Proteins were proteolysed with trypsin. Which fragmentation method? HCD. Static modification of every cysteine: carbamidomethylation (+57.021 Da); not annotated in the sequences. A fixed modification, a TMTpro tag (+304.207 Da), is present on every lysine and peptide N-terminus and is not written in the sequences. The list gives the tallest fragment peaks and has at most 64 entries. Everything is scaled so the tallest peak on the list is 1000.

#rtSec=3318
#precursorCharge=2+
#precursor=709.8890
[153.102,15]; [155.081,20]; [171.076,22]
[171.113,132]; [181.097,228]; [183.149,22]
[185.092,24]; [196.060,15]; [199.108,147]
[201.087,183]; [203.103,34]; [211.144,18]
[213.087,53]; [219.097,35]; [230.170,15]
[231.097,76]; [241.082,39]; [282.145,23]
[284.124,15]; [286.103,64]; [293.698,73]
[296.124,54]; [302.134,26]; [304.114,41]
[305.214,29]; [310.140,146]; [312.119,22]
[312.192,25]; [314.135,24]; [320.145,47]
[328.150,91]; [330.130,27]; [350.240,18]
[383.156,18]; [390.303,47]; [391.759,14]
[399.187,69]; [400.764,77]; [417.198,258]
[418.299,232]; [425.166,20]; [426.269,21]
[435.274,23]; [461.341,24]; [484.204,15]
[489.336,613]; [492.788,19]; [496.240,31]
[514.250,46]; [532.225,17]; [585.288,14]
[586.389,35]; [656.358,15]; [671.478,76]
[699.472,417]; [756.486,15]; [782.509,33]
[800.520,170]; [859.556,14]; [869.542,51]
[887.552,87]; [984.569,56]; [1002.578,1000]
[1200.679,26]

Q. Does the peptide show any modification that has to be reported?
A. The answer is no.

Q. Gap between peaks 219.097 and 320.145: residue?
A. Gap of 101.048 observed, consistent with residue mass 101.048 for threonine (T).

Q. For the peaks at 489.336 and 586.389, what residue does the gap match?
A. Difference 97.053, in line with proline (P) (residue mass 97.053).

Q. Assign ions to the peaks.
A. 219.097 [y2], 320.145 [y3], 417.198 [y4], 532.225 [y5], 418.299 [b1], 489.336 [b2], 586.389 [b3], 699.472 [b4], 800.520 [b5], 887.552 [b6], 1002.578 [b7], 1200.679 [b9], 201.087 [y2-H2O], 302.134 [y3-H2O], 399.187 [y4-H2O], 782.509 [b5-H2O], 869.542 [b6-H2O], 984.569 [b7-H2O], 390.303 [a1], 461.341 [a2], 671.478 [a4], 859.556 [a6], 171.113 [int. PT-CO], 181.097 [int. PT-H2O], 183.149 [int. PI-CO], 185.092 [int. DP-CO], 199.108 [int. PT], 203.103 [int. TE-CO], 211.144 [int. PI], 213.087 [int. DP], 231.097 [int. TE], 286.103 [int. TSD-H2O], 296.124 [int. DPT-H2O], 304.114 [int. TSD], 310.140 [int. PTE-H2O], 312.192 [int. PIT], 314.135 [int. DPT], 328.150 [int. PTE], 514.250 [int. PITSD], 305.214 [cleaved tag]

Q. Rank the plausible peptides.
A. LAPITSDPTEA (0.99)

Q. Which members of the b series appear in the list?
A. b1, b2, b3, b4, b5, b6, b7 and b9.